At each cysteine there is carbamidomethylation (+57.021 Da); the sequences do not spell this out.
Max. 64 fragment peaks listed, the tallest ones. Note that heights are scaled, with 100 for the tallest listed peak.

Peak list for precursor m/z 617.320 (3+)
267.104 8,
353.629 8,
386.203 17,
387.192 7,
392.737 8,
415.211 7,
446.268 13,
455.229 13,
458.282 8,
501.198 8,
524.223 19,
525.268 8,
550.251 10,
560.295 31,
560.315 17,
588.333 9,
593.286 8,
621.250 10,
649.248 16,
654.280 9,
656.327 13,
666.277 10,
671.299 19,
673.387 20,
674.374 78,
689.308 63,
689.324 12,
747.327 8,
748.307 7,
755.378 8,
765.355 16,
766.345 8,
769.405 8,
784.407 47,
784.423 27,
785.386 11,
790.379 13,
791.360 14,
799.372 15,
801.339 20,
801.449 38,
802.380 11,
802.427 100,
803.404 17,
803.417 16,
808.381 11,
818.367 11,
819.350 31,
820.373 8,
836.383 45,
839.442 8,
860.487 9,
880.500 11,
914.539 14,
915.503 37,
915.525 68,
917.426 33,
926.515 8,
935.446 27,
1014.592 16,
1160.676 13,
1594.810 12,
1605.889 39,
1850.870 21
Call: IDFQM[Oxidation]RQIEIERQK (90%)
Molecular formula: C79H132N24O25S
Theoretical neutral mass: 1848.9516 Da
Backbone bonds with an ion: 4 of 13
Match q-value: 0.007
Measured neutral mass: 1848.938 Da
Peaks accounted for: y4 = 560.32 | y5 = 673.39 | y6-H2O = 784.42 | y6 = 802.43 | y7 = 915.53 | b7-H2O = 917.43 | b7 = 935.45
Looks chimeric with: AVNTSTDFVIQLDNAIK, 3+, precursor 616.99. Ions: b4 = 386.20 | b7 = 689.31 | y7 = 801.45 | b8 = 836.38

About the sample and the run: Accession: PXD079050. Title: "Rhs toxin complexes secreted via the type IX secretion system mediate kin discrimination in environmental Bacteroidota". Sample organism: Chryseobacterium nematophagum. Conditions of this sample: material: culture supernatant (secreted proteins); genotype: wild type; time: overnight culture; extract: TCA precipitation. The peptides result from digestion with trypsin. Mass spectrometer used: timsTOF HT.